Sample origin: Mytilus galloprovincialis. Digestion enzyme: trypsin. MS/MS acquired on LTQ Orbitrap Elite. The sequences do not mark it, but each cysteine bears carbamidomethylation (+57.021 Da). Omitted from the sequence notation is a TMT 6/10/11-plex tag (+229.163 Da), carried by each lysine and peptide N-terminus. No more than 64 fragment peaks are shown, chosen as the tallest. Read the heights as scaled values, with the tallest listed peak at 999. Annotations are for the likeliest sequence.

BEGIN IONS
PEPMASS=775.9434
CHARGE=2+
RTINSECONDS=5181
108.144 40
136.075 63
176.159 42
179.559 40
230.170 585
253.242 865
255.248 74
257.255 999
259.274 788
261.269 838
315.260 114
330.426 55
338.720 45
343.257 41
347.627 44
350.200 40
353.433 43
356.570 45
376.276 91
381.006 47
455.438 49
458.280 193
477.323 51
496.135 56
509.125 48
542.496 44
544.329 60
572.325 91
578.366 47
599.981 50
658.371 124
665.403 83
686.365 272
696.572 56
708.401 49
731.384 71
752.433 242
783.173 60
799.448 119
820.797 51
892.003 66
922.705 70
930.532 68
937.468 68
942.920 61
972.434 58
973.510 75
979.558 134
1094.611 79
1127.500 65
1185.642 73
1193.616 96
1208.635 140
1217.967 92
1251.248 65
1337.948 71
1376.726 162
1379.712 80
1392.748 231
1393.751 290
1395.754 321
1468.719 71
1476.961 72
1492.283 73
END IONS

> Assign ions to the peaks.
376.28 [y1], 477.32 [y2], 578.37 [y3], 665.40 [y4], 752.43 [y5], 979.56 [y7], 1208.64 [y9], 343.26 [b1], 458.28 [b2], 572.33 [b3], 686.37 [b4], 799.45 [b5], 973.51 [b7], 315.26 [a1], 544.33 [a3], 658.37 [a4], 230.17 [intact tag]

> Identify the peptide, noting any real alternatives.
LDNNISSTTK
Posterior probability: 0.99

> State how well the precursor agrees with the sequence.
+0.3 ppm, based on a calculated m/z of 775.9431.

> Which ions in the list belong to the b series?
b1, b2, b3, b4, b5 and b7.